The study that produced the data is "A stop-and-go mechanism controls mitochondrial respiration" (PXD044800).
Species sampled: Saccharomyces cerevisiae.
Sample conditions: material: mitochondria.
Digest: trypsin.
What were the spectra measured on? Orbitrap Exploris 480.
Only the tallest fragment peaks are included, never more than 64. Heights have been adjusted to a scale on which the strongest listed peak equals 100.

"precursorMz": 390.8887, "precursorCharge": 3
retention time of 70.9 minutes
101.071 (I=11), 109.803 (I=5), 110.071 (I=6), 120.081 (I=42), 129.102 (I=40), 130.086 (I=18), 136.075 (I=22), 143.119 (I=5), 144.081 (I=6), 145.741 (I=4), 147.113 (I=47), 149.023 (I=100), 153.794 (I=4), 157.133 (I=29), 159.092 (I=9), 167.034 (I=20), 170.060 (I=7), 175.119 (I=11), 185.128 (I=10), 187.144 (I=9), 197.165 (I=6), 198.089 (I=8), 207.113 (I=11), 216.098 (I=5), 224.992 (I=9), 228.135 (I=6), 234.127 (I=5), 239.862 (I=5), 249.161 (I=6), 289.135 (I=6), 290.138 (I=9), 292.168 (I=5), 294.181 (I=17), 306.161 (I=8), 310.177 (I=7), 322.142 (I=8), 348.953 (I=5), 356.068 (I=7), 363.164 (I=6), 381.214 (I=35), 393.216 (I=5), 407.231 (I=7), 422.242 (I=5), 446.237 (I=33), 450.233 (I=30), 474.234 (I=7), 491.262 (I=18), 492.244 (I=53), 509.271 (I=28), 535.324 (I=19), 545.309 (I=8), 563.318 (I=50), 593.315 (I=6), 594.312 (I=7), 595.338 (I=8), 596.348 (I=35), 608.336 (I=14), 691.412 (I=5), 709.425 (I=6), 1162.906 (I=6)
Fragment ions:
  147.11 y1
  294.18 y2
  381.21 y3
  509.27 y4
  608.34 y5
  292.17 b2
  393.22 b3
  450.23 b4
  563.32 b5
  129.10 y1-H2O
  130.09 y1-NH3
  491.26 y4-H2O
  492.24 y4-NH3
  545.31 b5-H2O
  422.24 a4
  535.32 a5
  198.09 int(QS-H2O)
  216.10 int(QS)
  228.14 int(VQ)
  322.14 int(YTG)
  363.16 int(QSF)
  101.07 Q immonium
  120.08 F immonium
  136.08 Y immonium
Sequence: KYTGLVQSFK (99%)
Modifications: none; Monoisotopic mass: 1169.6445 Da; Intensity explained: 54%; Source protein: Mitochondrial pyrimidine nucleotide transporter RIM2 (RIM2, P38127); Protein positions: 327-336; Species: Saccharomyces cerevisiae; Precursor neutral mass: 1169.644 Da